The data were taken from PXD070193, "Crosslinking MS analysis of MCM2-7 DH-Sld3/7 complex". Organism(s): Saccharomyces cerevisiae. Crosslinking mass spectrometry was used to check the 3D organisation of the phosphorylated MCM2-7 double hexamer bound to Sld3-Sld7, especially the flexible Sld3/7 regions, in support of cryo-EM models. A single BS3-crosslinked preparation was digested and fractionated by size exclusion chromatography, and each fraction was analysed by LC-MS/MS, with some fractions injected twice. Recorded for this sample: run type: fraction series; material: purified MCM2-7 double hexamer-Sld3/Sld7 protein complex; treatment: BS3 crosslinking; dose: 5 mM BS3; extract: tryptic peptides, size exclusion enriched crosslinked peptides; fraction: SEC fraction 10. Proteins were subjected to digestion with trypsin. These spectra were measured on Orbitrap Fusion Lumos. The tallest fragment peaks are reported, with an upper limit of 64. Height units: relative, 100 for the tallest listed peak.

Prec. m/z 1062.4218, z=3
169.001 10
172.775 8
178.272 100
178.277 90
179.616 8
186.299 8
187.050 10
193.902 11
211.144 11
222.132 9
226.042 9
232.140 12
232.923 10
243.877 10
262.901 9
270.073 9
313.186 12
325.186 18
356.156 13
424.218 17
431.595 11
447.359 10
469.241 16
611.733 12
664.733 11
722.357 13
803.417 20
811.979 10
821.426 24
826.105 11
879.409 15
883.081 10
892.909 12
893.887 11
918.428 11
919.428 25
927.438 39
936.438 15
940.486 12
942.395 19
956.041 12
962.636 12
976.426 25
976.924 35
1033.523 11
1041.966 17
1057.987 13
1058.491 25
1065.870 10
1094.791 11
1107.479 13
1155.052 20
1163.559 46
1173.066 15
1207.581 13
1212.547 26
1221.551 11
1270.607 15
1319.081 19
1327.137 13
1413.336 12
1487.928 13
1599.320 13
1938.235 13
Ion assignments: 232.140 -> y2; 722.357 -> y6; 821.426 -> y7; 313.186 -> b4; 803.417 -> y7-H2O; 919.428 -> y8-NH3; 469.241 -> b6-H3PO4; 940.486 -> b10-H3PO4
Sequence: AAIGSS(ph)PLNFPS(ph)SS(ph)QRQNS(ph)DVFQSQGR (20%); alternatively AAIGSS(ph)PLNFPS(ph)S(ph)SQRQNS(ph)DVFQSQGR (20%); alternatively AAIGSS(ph)PLNFPS(ph)S(ph)S(ph)QRQNSDVFQSQGR (15%); alternatively AAIGSS(ph)PLNFPSS(ph)S(ph)QRQNS(ph)DVFQSQGR (10%); alternatively something else (35%)
Same sequence; the site is what is uncertain.